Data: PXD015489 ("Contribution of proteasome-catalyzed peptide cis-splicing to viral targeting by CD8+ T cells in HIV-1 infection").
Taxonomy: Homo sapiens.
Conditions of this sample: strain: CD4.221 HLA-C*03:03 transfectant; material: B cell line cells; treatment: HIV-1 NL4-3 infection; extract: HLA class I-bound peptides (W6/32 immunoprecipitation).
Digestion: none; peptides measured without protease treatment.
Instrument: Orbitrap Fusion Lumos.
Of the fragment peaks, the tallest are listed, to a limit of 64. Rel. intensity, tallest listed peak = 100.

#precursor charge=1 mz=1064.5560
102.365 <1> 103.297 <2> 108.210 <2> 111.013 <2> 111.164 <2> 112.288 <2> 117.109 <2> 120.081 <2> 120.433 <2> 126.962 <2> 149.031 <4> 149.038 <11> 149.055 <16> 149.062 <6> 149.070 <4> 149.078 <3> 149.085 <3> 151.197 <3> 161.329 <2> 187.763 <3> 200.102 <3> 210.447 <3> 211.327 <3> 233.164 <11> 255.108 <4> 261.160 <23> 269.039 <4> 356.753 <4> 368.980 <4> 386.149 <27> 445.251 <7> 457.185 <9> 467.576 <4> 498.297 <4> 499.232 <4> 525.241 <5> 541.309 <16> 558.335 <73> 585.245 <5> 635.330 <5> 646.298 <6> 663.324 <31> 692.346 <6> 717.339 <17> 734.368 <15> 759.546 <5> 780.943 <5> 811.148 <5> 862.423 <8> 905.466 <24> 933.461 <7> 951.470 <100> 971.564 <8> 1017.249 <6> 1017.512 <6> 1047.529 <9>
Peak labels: {"120.081": "imm F", "233.164": "a2", "261.160": "b2", "541.309": "y5-NH3", "558.335": "y5", "635.330": "a5", "646.298": "b5-NH3", "663.324": "b5", "717.339": "b6-NH3", "734.368": "b6", "862.423": "b7", "905.466": "a8", "933.461": "b8", "1047.529": "precursor-NH3"}
Putative IDs: {"FIMDRAQAL": "98%"}
Bond coverage: 6 of 8; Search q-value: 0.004; Protein's organism: Homo sapiens; Residues whose order the peaks leave open: F1-I2, M3-D4